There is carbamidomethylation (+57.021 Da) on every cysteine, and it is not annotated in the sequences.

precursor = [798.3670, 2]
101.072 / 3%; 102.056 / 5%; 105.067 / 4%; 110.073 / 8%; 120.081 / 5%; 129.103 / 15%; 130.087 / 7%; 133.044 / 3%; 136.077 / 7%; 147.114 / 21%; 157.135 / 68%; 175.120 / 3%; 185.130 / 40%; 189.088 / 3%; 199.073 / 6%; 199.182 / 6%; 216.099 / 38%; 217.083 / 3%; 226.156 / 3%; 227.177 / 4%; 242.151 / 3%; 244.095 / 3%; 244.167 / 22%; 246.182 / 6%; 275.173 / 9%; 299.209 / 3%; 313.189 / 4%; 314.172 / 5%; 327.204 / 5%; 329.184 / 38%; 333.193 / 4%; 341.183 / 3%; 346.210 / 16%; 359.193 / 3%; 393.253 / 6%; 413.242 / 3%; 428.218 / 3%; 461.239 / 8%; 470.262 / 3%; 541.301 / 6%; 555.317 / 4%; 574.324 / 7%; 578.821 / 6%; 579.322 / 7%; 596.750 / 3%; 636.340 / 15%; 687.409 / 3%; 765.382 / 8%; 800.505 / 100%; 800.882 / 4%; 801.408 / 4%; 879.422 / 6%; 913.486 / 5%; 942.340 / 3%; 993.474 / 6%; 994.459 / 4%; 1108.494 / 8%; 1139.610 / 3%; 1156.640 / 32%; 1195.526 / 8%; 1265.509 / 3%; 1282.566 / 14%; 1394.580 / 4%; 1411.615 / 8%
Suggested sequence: AIESSDNNEGGEFVK, 99%
Mods: none | Elemental formula: C66H102N18O28 | Error: +5.2 ppm | Protein match: Fgr44p (FGR44, Q5AND6) | Order taken from the database: A1-I2, G11-E12
Peak identities: 102.056 imm E | 120.081 imm F | 129.103 y1-H2O | 130.087 y1-NH3 | 147.114 y1 | 157.135 a2 | 185.130 b2 | 244.095 int(EGG) | 246.182 y2 | 314.172 b3 | 393.253 y3 | 579.322 y5 | 636.340 y6 | 765.382 y7 | 879.422 y8 | 993.474 y9 | 1108.494 y10 | 1195.526 y11 | 1282.566 y12 | 1394.580 y13-NH3 | 1411.615 y13

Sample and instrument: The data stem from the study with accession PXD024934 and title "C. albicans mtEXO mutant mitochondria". Sample origin: Candida albicans. Sample details: material: isolated mitochondria; extract: FASP trypsin digest. The digest was prepared with trypsin. Which instrument and fragmentation? LTQ Orbitrap Elite and HCD.